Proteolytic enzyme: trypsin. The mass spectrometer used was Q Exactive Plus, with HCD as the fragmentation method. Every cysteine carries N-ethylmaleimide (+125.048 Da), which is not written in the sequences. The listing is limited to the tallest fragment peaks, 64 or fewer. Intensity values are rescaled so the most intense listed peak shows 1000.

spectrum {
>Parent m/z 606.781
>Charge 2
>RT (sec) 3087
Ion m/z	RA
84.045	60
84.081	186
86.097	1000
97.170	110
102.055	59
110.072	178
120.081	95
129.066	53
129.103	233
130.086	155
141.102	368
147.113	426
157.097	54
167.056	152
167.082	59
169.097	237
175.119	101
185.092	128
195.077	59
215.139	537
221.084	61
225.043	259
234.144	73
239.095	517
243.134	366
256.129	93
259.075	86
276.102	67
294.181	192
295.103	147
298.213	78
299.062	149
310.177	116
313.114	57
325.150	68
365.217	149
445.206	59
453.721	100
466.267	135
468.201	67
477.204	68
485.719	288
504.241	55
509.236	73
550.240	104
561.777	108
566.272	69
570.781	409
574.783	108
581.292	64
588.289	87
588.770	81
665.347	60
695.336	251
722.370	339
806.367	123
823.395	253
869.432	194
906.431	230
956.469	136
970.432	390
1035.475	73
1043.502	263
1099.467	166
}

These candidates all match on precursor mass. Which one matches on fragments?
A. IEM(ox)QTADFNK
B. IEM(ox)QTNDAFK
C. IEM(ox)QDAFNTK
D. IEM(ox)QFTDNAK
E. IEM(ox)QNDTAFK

IEM(ox)QNDTAFK, choice E. Count of matched b and y ions: 8 for A, 10 for B, 8 for C, 8 for D and 12 for E.

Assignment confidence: near certain, 99%
Interpreted peaks:
147.113 y(1)
294.181 y(2)
365.217 y(3)
466.267 y(4)
581.292 y(5)
695.336 y(6)
823.395 y(7)
970.432 y(8)
485.719 y(8)^2
1099.467 y(9)
550.240 y(9)^2
243.134 b(2)
129.103 y(1)-H2O
130.086 y(1)-NH3
806.367 y(7)-NH3
906.431 y(8)-CH4SO
453.721 y(8)-CH4SO^2
477.204 y(8)-NH3^2
1035.475 y(9)-CH4SO
215.139 a(2)
574.783 precursor-CH4SO^2
276.102 int. M(ox)Q
84.045 immonium E-H2O
84.081 immonium K-NH3
86.097 immonium L/I
102.055 immonium E
120.081 immonium F